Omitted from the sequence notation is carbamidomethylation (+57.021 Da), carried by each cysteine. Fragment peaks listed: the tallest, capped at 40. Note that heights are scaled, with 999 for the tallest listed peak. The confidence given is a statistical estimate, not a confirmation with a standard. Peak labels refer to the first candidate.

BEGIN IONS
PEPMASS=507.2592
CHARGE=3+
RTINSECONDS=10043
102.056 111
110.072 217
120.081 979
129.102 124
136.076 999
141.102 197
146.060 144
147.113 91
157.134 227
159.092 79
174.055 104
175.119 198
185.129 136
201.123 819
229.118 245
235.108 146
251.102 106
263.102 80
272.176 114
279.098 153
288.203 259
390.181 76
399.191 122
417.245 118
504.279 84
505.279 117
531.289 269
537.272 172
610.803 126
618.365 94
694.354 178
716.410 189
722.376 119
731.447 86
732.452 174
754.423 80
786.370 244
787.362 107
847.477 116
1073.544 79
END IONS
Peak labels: y1 +R 175.119; y2 +L 288.203; y3 +E 417.245; y6 +SHL 754.423; y9 +N[Deamidated]GF 1073.544; y9^2 537.272; y10^2 +F 610.803; b2 +LA 185.129; a2 157.134; imm(E) 102.056; imm(H) 110.072; imm(F) 120.081
First choice: LADFN[Deamidated]GFSHLELR (high, 99%)
PTMs: deamidation on N5; Molecular formula: C69H102N18O21

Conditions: This sample is of Homo sapiens origin. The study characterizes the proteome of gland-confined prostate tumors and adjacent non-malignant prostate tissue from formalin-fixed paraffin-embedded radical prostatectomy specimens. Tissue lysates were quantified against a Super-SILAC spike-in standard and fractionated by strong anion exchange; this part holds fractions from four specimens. Experimental condition: material: prostate tissue (FFPE); method: Super-SILAC spike-in, Q Exactive; extract: whole cell protein extract, FASP, SAX fractionated. Fragmentation technique: HCD.